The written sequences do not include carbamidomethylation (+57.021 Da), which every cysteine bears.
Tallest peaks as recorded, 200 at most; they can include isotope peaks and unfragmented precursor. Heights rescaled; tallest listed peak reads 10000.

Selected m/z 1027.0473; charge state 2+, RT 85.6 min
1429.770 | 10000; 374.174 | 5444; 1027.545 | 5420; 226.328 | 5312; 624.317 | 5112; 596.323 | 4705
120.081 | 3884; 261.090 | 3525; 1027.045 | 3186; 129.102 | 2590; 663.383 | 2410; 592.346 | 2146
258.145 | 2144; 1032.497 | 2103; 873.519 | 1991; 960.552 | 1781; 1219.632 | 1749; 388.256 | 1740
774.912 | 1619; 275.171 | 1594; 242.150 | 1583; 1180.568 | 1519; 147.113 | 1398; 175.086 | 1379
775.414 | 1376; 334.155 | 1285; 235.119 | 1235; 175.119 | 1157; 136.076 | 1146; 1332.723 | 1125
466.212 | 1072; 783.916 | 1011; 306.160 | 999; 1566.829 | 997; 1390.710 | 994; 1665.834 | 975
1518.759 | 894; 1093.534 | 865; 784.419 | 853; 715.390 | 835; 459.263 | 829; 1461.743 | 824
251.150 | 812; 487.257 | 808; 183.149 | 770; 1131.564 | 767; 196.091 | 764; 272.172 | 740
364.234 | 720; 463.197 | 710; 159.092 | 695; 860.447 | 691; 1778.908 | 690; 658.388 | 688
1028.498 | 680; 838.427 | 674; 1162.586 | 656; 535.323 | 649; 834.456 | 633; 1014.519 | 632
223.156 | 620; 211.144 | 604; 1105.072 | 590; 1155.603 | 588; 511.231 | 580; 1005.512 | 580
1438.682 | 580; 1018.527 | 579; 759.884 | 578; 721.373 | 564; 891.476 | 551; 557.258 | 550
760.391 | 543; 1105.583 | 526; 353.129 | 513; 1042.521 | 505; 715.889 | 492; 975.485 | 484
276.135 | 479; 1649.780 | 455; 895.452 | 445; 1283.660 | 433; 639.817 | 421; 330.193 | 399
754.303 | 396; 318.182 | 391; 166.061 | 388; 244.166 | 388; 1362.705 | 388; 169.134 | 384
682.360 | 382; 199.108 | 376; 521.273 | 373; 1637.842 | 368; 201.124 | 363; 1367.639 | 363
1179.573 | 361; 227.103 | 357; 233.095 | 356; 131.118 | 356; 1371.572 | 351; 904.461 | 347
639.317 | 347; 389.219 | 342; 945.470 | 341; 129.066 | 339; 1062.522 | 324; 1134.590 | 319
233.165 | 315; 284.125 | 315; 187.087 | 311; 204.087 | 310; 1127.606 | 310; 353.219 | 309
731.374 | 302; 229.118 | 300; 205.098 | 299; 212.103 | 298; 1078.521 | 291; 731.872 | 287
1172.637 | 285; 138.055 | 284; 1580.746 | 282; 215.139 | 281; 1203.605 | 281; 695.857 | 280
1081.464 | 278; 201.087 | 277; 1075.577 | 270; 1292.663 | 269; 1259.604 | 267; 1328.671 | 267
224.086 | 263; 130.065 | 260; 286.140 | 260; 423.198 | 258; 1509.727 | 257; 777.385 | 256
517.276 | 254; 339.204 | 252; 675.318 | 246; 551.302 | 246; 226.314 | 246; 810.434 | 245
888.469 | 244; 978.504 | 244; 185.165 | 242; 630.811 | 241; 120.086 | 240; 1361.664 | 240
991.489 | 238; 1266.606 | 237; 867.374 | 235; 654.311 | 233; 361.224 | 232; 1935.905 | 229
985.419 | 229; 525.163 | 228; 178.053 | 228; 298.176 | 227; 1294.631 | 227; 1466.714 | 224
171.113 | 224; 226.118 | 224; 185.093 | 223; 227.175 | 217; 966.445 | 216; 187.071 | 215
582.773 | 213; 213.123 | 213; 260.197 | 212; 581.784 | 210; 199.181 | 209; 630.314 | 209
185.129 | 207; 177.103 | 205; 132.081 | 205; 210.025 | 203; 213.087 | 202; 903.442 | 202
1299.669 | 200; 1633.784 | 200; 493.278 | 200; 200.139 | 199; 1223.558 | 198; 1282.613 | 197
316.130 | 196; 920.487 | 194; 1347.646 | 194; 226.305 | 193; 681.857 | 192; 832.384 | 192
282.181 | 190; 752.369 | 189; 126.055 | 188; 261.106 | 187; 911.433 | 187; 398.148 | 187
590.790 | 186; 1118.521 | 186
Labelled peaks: y1 at 147.113, y2 at 275.171, y3 at 388.256, y4 at 535.323, y5 at 592.346, y6 at 663.383, y8 at 873.519, y9 at 960.552, y10 at 1075.577, y12 at 1219.632, y13 at 1332.723, y14 at 1429.770, y14(2+) at 715.390, y15 at 1566.829, y15(2+) at 783.916, b2 at 261.090, b3 at 374.174, b4 at 487.257, b5 at 624.317, b6 at 721.373, b7 at 834.456, b8 at 891.476, b9 at 978.504, b10 at 1093.534, b11 at 1180.568, b11(2+) at 590.790, b12(2+) at 639.317, b13 at 1390.710, b13(2+) at 695.857, b14 at 1461.743, b14(2+) at 731.374, b15 at 1518.759, b15(2+) at 759.884, b16 at 1665.834, b17 at 1778.908, y1-18 at 129.102, y2-17 at 258.145, y15-18(2+) at 774.912, b11-18(2+) at 581.784, b12-18 at 1259.604, b12-18(2+) at 630.314, b18-17(2+) at 945.470, a2 at 233.095, a4 at 459.263, a5 at 596.323, a13 at 1362.705, a16 at 1637.842, p-17(2+) at 1018.527, p(2+) at 1027.045, internal AG at 129.066, internal LG at 171.113, internal GF-28 at 177.103, internal PL-28 at 183.149, internal SP at 185.093, internal IA at 185.129, internal LL-28 at 199.181, internal GF at 205.098, internal PL at 211.144, internal LH-28 at 223.156, internal LL at 227.175, internal HP at 235.119, internal LQ at 242.150, internal LH at 251.150, internal AGF at 276.135, internal PIA at 282.181, internal SPI at 298.176, internal GFL at 318.182, internal PIAG at 339.204, internal LLH at 364.234, internal FLQ at 389.219, internal ELLH at 493.278, internal PLGSDS at 557.258, F immonium at 120.081, b12-18(2+) iso1 at 630.811, b12(2+) iso1 at 639.817, y14(2+) iso1 at 715.889, b14(2+) iso1 at 731.872, b15(2+) iso1 at 760.391, y15-18(2+) iso1 at 775.414, y15(2+) iso1 at 784.419, p(2+) iso1 at 1027.545
Top hit: MELLHPLGSDSPIAGFLQK
Confidence in the match: firm, 99%
Mods: none; Formula: C93H149N23O27S; Monoisotopic mass: 2052.0714 Da; Precursor mass error: +4.2 ppm; Backbone bonds with an ion: 17 of 18; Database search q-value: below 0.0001; Protein: Methylmalonyl CoA epimerase (Mcee, A0A8I6AMQ5); Residues whose order the peaks leave open: M1-E2

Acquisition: Sampled organism(s): Rattus norvegicus. Visual cortex homogenized in 8 M urea, reduced, alkylated, trypsin digested, C18 cleanup; nanoLC on PepMap Neo C18 with Orbitrap Exploris 480, positive mode, DDA (90 min gradient) and DIA (60 min, variable 8 m/z windows). Experimental condition: strain: Brown Norway; material: visual cortex; treatment: orchiectomy. Protein digestion was performed with trypsin. Instrument used: Orbitrap Exploris 480.